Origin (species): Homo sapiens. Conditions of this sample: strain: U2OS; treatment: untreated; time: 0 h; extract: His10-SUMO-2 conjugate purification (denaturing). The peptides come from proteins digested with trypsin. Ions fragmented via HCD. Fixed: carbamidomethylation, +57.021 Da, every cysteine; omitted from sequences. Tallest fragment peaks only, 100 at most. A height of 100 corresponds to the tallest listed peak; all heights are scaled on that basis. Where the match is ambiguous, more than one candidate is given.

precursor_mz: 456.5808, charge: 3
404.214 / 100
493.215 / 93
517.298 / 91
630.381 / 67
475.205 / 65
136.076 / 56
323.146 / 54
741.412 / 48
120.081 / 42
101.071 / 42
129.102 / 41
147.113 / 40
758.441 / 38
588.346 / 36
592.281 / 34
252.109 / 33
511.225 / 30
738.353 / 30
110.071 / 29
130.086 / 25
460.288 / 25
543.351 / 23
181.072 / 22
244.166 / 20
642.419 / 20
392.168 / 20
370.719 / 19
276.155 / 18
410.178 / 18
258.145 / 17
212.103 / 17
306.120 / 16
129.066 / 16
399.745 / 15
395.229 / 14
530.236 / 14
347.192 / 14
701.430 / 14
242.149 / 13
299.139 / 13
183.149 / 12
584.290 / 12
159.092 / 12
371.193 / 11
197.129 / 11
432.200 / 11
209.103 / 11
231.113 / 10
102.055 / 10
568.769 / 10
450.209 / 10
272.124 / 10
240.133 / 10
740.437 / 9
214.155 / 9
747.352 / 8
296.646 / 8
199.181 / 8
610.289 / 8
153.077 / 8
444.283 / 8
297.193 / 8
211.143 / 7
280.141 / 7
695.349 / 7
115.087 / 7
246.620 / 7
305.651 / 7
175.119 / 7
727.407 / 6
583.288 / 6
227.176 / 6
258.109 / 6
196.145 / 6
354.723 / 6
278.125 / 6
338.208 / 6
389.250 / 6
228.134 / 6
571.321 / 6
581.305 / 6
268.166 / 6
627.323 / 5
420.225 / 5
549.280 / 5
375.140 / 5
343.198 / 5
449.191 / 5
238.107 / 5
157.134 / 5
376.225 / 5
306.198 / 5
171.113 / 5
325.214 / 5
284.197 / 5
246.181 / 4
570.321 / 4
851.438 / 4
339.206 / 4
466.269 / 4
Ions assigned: [(147.113, "y1 +K"), (276.155, "y2 +E"), (347.192, "y3 +A"), (404.214, "y4 +G"), (517.298, "y5 +L"), (630.381, "y6 +I"), (758.441, "y7 +Q"), (181.072, "b1 +(carb)-H"), (252.109, "b2 +A"), (323.146, "b3 +A"), (410.178, "b4 +S"), (511.225, "b5 +T"), (610.289, "b6 +V"), (305.651, "b6^2"), (738.353, "b7 +Q"), (851.438, "b8 +I"), (129.102, "y1-18"), (130.086, "y1-17"), (258.145, "y2-18"), (740.437, "y7-18"), (741.412, "y7-17"), (370.719, "y7-18^2"), (392.168, "b4-18"), (493.215, "b5-18"), (592.281, "b6-18"), (296.646, "b6-18^2"), (153.077, "a1"), (129.066, "GA internal"), (171.113, "LG internal"), (199.181, "IL-28 internal"), (214.155, "QI-28 internal"), (227.176, "IL internal"), (228.134, "VQ internal"), (242.149, "QI internal"), (258.109, "GAE internal"), (284.197, "ILG internal"), (371.193, "LGAE internal"), (101.071, "immonium Q"), (102.055, "immonium E"), (110.071, "immonium H")]
Suggested sequence: (carb)-HAASTVQILGAEK
Posterior probability: 99%
PTMs: carbamylation on the N-terminus | Precursor error: +0.1 ppm | Explained intensity: 60% | Source protein: Nucleolar protein 58 (NOP58, Q9Y2X3) | Position in protein: 311-323 | Neutral mass: 1366.721 Da